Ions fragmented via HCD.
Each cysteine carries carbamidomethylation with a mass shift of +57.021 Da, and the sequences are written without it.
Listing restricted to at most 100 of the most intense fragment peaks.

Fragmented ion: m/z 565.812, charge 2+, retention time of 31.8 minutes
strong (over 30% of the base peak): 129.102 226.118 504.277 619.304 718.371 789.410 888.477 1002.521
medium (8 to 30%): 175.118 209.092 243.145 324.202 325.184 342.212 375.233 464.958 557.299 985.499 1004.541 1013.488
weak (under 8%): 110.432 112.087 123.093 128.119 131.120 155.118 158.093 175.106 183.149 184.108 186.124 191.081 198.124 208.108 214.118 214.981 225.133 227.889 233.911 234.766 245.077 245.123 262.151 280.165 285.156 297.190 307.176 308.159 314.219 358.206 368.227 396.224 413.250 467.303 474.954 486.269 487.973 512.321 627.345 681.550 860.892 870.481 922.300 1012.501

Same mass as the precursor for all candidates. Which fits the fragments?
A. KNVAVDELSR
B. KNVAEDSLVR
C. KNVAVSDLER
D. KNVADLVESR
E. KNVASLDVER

The answer is A. Series b and y, matched ions: 14 for A, 8 for B, 10 for C, 9 for D and 8 for E.

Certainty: 99%
Peak labels:
y7 789.410
y9 1002.521
y8 888.477
y4 504.277
y6 718.371
y5 619.304
b2-NH3 226.118
b3-NH3 325.184
y3 375.233
b3-H2O 324.202
p-NH3++ 557.299
b2 243.145
y1 175.118
b3 342.212
y9-NH3 985.499
b4 413.250
int. NV-CO 186.124
int. NV 214.118
b4-NH3 396.224
a3 314.219
b6 627.345
y2 262.151
int. NVA 285.156
y1-NH3 158.093
y2-NH3 245.123
b5 512.321
y4-H2O 486.269
y3-NH3 358.206
b2-H2O 225.133
int. DE 245.077
Imm-R-NH3 112.087